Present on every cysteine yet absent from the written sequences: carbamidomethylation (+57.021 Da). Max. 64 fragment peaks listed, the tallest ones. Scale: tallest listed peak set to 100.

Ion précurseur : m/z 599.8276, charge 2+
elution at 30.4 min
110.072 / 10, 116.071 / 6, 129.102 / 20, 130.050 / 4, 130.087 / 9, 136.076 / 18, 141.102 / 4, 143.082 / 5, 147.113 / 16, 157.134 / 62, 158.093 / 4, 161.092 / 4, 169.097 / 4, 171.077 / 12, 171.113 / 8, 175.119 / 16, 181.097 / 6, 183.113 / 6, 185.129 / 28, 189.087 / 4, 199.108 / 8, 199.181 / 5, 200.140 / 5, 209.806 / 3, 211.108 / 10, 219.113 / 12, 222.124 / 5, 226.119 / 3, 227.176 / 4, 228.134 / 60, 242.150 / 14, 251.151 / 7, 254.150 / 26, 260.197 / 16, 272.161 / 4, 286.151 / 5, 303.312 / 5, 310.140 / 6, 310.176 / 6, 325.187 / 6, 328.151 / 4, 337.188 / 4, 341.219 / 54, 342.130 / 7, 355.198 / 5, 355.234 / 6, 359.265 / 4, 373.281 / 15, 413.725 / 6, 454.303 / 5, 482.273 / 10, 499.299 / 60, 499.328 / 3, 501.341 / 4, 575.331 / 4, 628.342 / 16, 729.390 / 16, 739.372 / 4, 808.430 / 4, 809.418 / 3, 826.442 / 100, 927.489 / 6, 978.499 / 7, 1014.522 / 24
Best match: ALSTPTEPVQR
Conf.: very high
Alternative assignments: none in contention
Elemental formula: C51H87N15O18
Precursor mass error: +4.4 ppm
Share of listed intensity explained: 63%
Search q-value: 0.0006
Source protein: Proteasome subunit beta type-10 (Psmb10, O35955)
Residues: 227-237
Organism: Mus musculus
Neutral mass: 1197.641 Da
Assigned peaks:
110.072 / 10 ?, 116.071 / 6 ?, 129.102 / 20 ?, 130.050 / 4 ?, 130.087 / 9 ?, 136.076 / 18 ?, 141.102 / 4 ?, 143.082 / 5 ?, 147.113 / 16 ?, 157.134 / 62 a2, 158.093 / 4 y1-NH3, 161.092 / 4 ST-CO internal, 169.097 / 4 ?, 171.077 / 12 ST-H2O internal, 171.113 / 8 TP-CO internal, 175.119 / 16 y1, 181.097 / 6 TP-H2O internal, 183.113 / 6 ?, 185.129 / 28 b2, 189.087 / 4 ST internal, 199.108 / 8 TP internal, 199.181 / 5 ?, 200.140 / 5 VQ-CO internal, 209.806 / 3 ?, 211.108 / 10 ?, 219.113 / 12 ?, 222.124 / 5 ?, 226.119 / 3 ?, 227.176 / 4 ?, 228.134 / 60 VQ internal, 242.150 / 14 ?, 251.151 / 7 ?, 254.150 / 26 b3-H2O, 260.197 / 16 ?, 272.161 / 4 b3, 286.151 / 5 y2-NH3, 303.312 / 5 ?, 310.140 / 6 PTE-H2O internal, 310.176 / 6 ?, 325.187 / 6 PVQ internal, 328.151 / 4 PTE internal, 337.188 / 4 ?, 341.219 / 54 ?, 342.130 / 7 ?, 355.198 / 5 b4-H2O, 355.234 / 6 ?, 359.265 / 4 ?, 373.281 / 15 ?, 413.725 / 6 y7^2, 454.303 / 5 ?, 482.273 / 10 y4-NH3, 499.299 / 60 y4, 499.328 / 3 ?, 501.341 / 4 ?, 575.331 / 4 ?, 628.342 / 16 y5, 729.390 / 16 y6, 739.372 / 4 ?, 808.430 / 4 y7-H2O, 809.418 / 3 y7-NH3, 826.442 / 100 y7, 927.489 / 6 y8, 978.499 / 7 ?, 1014.522 / 24 y9

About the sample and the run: Origin (species): Mus musculus. Sample details: strain: C57BL/6J; material: isolated lung alveolar type 2 cells; genotype: Sftpc I73T knock-in (I73T/CreERT). The digestion used trypsin. Setup: Q Exactive HF, HCD.